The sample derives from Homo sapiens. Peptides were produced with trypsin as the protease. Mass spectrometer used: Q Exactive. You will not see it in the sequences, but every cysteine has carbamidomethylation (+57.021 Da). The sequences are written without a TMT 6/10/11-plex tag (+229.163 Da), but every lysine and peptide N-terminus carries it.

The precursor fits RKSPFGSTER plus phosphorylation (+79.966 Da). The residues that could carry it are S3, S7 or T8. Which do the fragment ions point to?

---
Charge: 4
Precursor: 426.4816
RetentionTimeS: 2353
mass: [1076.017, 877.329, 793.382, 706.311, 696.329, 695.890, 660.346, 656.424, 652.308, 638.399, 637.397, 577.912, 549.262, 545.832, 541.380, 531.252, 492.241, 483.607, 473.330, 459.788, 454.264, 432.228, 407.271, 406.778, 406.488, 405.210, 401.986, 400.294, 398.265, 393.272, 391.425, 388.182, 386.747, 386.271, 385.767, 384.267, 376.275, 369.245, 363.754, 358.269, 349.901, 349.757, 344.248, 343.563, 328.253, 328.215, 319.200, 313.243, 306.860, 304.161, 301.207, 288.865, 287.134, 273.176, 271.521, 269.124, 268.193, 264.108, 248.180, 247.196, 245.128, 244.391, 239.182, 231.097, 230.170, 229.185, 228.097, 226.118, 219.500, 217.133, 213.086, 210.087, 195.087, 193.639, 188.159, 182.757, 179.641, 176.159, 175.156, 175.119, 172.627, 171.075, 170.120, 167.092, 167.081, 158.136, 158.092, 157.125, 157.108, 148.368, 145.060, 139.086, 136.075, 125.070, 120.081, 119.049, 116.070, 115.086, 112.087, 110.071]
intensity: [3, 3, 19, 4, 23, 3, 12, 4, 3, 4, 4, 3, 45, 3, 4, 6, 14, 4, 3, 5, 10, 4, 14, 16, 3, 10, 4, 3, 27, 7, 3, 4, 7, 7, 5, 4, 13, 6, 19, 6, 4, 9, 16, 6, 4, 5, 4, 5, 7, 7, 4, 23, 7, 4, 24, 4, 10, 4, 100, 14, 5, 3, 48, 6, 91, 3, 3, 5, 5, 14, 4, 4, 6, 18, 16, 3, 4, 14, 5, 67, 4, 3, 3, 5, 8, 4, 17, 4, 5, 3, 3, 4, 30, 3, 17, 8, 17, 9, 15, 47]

Placement on S3 fits y5 at 549.262, y6 at 696.329 and y7 at 793.382; placement on S7 does not. y5 at 549.262, y6 at 696.329 and y7 at 793.382 can be matched with the modification on S3, but not with it on T8. The modified residue is S3: RKS[Phospho]PFGSTER.

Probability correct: 99%
Ions assigned: 112.087 imm R-NH3, 120.081 imm F, 157.108 y1-H2O, 158.092 y1-NH3, 175.119 y1, 193.639 b1++, 230.170 intact tag, 287.134 y2-NH3, 304.161 y2, 363.754 b2-NH3++, 386.271 b1, 388.182 y3-NH3, 401.986 prec-H3PO4++++, 405.210 y3, 406.778 b3-H3PO4++, 492.241 y4, 531.252 y5-H2O, 549.262 y5, 696.329 y6, 793.382 y7